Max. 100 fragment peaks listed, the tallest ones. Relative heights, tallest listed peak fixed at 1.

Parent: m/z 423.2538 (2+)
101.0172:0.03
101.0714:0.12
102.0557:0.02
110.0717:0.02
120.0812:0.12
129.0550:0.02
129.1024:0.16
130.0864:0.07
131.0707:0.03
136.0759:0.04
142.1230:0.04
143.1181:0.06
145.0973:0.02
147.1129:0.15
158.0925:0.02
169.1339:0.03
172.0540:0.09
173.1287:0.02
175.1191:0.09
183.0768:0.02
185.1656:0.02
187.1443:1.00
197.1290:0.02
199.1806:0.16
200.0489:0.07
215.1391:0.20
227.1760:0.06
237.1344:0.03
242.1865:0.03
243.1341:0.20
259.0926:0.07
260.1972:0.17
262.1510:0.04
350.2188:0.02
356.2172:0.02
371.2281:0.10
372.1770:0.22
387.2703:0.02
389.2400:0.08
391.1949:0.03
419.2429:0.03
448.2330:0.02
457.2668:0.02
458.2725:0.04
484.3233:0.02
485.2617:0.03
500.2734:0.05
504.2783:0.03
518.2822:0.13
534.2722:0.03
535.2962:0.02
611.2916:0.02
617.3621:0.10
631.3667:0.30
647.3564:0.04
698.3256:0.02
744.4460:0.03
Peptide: ITLEELK (possible, 45%); TLIEELK (unlikely, 20%); TLLEEIK (unlikely, 20%)
Interpreted peaks (first sequence):
ion	m/z
imm(E)	102.0557
y1-H2O	129.1024
y1-NH3	130.0864
y1	147.1129
a2	187.1443
b2-H2O	197.1290
b2	215.1391
y2-H2O	242.1865
int LE	243.1341
int EE	259.0926
y2	260.1972
y3-H2O	371.2281
int LEE	372.1770
y3	389.2400
b4	457.2668
int LEEL	485.2617
y4-H2O	500.2734
y4	518.2822
y5	631.3667

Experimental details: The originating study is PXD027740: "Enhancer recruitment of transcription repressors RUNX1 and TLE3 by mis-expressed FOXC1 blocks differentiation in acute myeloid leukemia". The origin of the sample is Homo sapiens. Sample details: strain: Fujioka; material: cultured cells, crosslinked nuclear lysate; clinical group: acute myeloid leukemia; treatment: FOXC1 antibody pull-down; extract: RIME immunoprecipitate. Digestion of the proteins employed trypsin. Instrument used: Q Exactive. Fragmentation used: HCD.